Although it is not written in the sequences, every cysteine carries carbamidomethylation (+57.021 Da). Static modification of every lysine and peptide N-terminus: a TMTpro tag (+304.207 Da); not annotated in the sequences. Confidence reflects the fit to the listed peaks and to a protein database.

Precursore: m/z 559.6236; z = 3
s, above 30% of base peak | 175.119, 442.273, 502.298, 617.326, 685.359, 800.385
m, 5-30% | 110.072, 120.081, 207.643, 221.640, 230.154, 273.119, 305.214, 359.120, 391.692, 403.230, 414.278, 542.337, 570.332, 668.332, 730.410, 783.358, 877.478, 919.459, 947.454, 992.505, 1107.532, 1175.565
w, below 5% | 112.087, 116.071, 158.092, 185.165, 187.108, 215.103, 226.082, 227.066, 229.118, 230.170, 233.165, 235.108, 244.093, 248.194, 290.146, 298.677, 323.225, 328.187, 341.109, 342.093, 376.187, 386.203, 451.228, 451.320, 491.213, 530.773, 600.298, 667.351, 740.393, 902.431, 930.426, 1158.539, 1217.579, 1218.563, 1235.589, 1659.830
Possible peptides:
- HQDDFLDVIDR | 99%
Calculated monoisotopic mass: 1675.8490 Da
Precursor mass error: -0.0 ppm
Cleavages seen: 10 of 10
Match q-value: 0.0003
Organism: Python bivittatus
Order not fixed by the main ion series: none
Peaks accounted for:
b4: 800.39
y5: 617.33
b1: 442.27
y1: 175.12
y4: 502.30
b3: 685.36
y6: 730.41
immonium F: 120.08
y7: 877.48
b4-NH3: 783.36
a1: 414.28
a5: 919.46
b2: 570.33
immonium H: 110.07
b5: 947.45
y8: 992.51
y9: 1107.53
b1++: 221.64
y3: 403.23
b7: 1175.57
whole tag: 305.21
b3-NH3: 668.33
y2-NH3: 273.12
b4-H2O++: 391.69
int. QDD: 359.12
a2: 542.34
y2: 290.15
y3-NH3: 386.20
int. LDV: 328.19
y1-NH3: 158.09
int. DV: 215.10
int. DFL: 376.19
b7-NH3: 1158.54
y10-H2O: 1217.58
int. QD: 244.09
y10: 1235.59
int. DV-CO: 187.11
int. LD: 229.12
y10-NH3: 1218.56
y5-NH3: 600.30
b5-NH3: 930.43
immonium R-NH3: 112.09
int. DDFL: 491.21
b6++: 530.77
b3-H2O: 667.35

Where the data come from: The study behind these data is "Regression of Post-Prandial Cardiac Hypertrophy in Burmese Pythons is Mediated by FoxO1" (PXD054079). Taxonomy: Python bivittatus. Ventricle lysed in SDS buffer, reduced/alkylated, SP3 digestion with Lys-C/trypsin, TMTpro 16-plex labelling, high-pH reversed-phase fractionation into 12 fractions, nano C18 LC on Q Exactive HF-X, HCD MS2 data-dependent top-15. The protease here was trypsin. The instrument used was Q Exactive HF-X. Where isotope peaks gave a fragment's charge, it was converted to its singly charged m/z.